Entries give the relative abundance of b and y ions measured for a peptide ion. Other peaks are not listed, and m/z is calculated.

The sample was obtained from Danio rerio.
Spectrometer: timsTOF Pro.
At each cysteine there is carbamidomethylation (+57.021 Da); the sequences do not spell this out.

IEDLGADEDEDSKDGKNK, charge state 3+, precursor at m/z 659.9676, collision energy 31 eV
m/z 243.13 I 36 b2
m/z 261.16 I 17 y2
m/z 358.16 I 76 b3
m/z 446.27 I 51 y4
m/z 510.75 I 45 y9^2
m/z 528.27 I 20 b5
m/z 561.30 I 62 y5
m/z 632.79 I 47 y11^2
m/z 689.39 I 27 y6
m/z 690.30 I 41 y12^2
m/z 725.82 I 44 y13^2
m/z 754.33 I 69 y14^2
m/z 776.43 I 19 y7
m/z 795.33 I 64 b15^2
m/z 810.87 I 53 y15^2
m/z 859.37 I 37 b16^2
m/z 868.38 I 100 y16^2
m/z 932.91 I 37 y17^2
m/z 1020.50 I 30 y9
m/z 1379.59 I 43 y12

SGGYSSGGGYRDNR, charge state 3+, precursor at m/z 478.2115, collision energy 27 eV
m/z 289.16 I 19 y2
m/z 362.18 I 19 y5^2
m/z 365.15 I 5 b4
m/z 404.19 I 15 y3
m/z 419.20 I 12 y7^2
m/z 447.71 I 14 y8^2
m/z 491.23 I 30 y9^2
m/z 534.74 I 100 y10^2
m/z 560.29 I 5 y4
m/z 616.28 I 28 y11^2
m/z 644.79 I 34 y12^2
m/z 673.30 I 36 y13^2
m/z 981.45 I 2 y9

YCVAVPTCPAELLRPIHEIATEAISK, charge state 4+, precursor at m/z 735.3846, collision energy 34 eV
m/z 324.10 I 26 b2
m/z 418.27 I 65 y4
m/z 423.17 I 59 b3
m/z 494.21 I 100 b4
m/z 549.79 I 46 y10^2
m/z 593.28 I 44 b5
m/z 648.36 I 9 y6
m/z 654.86 I 28 y12^2
m/z 690.33 I 28 b6
m/z 719.39 I 9 y7
m/z 732.91 I 33 y13^2
m/z 789.45 I 29 y14^2
m/z 791.38 I 23 b7
m/z 815.91 I 31 b14^2
m/z 832.48 I 35 y8
m/z 846.00 I 36 y15^2
m/z 910.52 I 51 y16^2
m/z 946.04 I 36 y17^2
m/z 951.41 I 8 b8
m/z 961.52 I 21 y9
m/z 994.56 I 52 y18^2
m/z 1054.03 I 18 b18^2
m/z 1074.58 I 24 y19^2
m/z 1125.10 I 8 y20^2
m/z 1173.63 I 44 y21^2
m/z 1258.68 I 27 y23^2

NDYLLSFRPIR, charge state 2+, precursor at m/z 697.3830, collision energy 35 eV
m/z 230.08 I 54 b2
m/z 385.26 I 62 y3
m/z 393.14 I 86 b3
m/z 506.22 I 76 b4
m/z 541.36 I 12 y4
m/z 619.31 I 10 b5
m/z 688.43 I 35 y5
m/z 775.46 I 15 y6
m/z 888.54 I 100 y7
m/z 1001.63 I 10 y8
m/z 1009.51 I 11 b8
m/z 1219.65 I 20 b10

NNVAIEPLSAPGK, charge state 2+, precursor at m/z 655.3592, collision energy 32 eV
m/z 229.09 I 60 b2
m/z 301.19 I 27 y3
m/z 328.16 I 18 b3
m/z 372.22 I 43 y4
m/z 399.20 I 79 b4
m/z 459.26 I 51 y5
m/z 512.28 I 26 b5
m/z 572.34 I 31 y6
m/z 641.33 I 24 b6
m/z 669.39 I 100 y7
m/z 798.44 I 63 y8
m/z 911.52 I 68 y9
m/z 982.56 I 56 y10
m/z 1081.63 I 12 y11

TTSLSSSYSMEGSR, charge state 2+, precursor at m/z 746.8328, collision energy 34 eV
m/z 203.10 I 25 b2
m/z 262.15 I 22 y2
m/z 290.13 I 29 b3
m/z 319.17 I 14 y3
m/z 403.22 I 33 b4
m/z 448.22 I 35 y4
m/z 490.25 I 15 b5
m/z 577.28 I 22 b6
m/z 579.26 I 16 y5
m/z 664.31 I 10 b7
m/z 666.29 I 100 y6
m/z 827.38 I 12 b8
m/z 829.35 I 38 y7
m/z 916.38 I 64 y8
m/z 1003.41 I 61 y9
m/z 1045.45 I 5 b10
m/z 1090.45 I 45 y10
m/z 1174.49 I 14 b11
m/z 1203.53 I 6 y11
m/z 1290.56 I 12 y12

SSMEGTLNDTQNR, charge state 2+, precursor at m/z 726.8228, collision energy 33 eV
m/z 417.22 I 58 y3
m/z 435.15 I 33 b4
m/z 492.18 I 33 b5
m/z 518.27 I 100 y4
m/z 593.22 I 34 b6
m/z 633.30 I 69 y5
m/z 747.34 I 79 y6
m/z 860.42 I 28 y7
m/z 961.47 I 61 y8
m/z 1018.49 I 36 y9
m/z 1036.43 I 54 b10
m/z 1147.53 I 31 y10

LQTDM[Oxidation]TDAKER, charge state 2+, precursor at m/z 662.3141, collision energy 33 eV
m/z 242.15 I 100 b2
m/z 304.16 I 77 y2
m/z 343.20 I 58 b3
m/z 432.26 I 43 y3
m/z 458.22 I 45 b4
m/z 503.29 I 92 y4
m/z 605.26 I 12 b5
m/z 618.32 I 63 y5
m/z 706.31 I 48 b6
m/z 719.37 I 71 y6
m/z 821.33 I 52 b7
m/z 866.40 I 67 y7
m/z 981.43 I 64 y8
m/z 1020.47 I 14 b9
m/z 1082.48 I 30 y9

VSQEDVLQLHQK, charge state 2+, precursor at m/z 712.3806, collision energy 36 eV
m/z 275.17 I 36 y2
m/z 412.23 I 100 y3
m/z 444.21 I 25 b4
m/z 525.31 I 10 y4
m/z 653.37 I 40 y5
m/z 658.30 I 23 b6
m/z 766.46 I 54 y6
m/z 865.53 I 43 y7
m/z 980.55 I 31 y8
m/z 1109.59 I 34 y9